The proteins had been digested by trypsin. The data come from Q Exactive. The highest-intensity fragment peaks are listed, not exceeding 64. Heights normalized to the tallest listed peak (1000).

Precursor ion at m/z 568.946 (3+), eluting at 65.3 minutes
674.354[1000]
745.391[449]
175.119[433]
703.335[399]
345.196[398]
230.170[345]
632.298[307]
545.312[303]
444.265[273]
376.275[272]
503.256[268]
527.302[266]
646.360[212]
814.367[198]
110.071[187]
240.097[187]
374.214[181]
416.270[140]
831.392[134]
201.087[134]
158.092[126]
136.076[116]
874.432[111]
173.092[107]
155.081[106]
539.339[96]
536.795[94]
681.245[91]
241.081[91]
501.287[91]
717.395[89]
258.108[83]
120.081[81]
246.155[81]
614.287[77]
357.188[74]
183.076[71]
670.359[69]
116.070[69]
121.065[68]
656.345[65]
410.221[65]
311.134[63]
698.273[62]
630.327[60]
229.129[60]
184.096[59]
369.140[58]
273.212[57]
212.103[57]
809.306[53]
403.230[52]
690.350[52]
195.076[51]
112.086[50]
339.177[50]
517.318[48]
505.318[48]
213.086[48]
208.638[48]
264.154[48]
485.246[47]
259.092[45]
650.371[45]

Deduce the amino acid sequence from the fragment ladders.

Converting the precursor at m/z 568.946 (3+) to neutral mass gives 1703.816 Da.

y ladder, read from the C-terminal end, beginning with water plus a proton (19.018):
y1 175.119: +156.101 = R
y2 246.155: +71.036 = A
y3 374.214: +128.059 = Q
y4 503.256: +129.042 = E
y5 632.298: +129.042 = E
y6 703.335: +71.037 = A
y7 831.392: +128.057 = Q
What is left from the last y ion to MH+: 873.43 = unidentified residues

The b ions, taken from the N-terminus, build up from a proton (1.007):
b1 345.196: +344.189 = D with the terminal +229.16
b2 444.265: +99.069 = V
b3 545.312: +101.047 = T
b4 674.354: +129.042 = E
b5 745.391: +71.037 = A
b6 874.432: +129.041 = E

The match is [TMT6plex]-DVTEAEQAEEQAR (calculated mass 1703.817 Da).

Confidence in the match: 99%
Annotation:
y1+	175.12
y2+	246.16
y3+	374.21
y4+	503.26
y5+	632.30
y6+	703.34
y7+	831.39
b1+	345.20
b2+	444.27
b3+	545.31
b4+	674.35
b5+	745.39
b6+	874.43
y1-NH3+	158.09
y2-NH3+	229.13
y3-NH3+	357.19
y4-H2O+	485.25
y5-H2O+	614.29
y7-NH3+	814.37
b3-H2O+	527.30
b4-H2O+	656.35
a2+	416.27
a3+	517.32
a4+	646.36
a5+	717.40
EA-CO internal	173.09
EA-H2O internal	183.08
EA internal	201.09
EQ-H2O internal	240.10
EE-H2O internal	241.08
EQ internal	258.11
EE internal	259.09
Imm-R-NH3	112.09
intact tag	230.17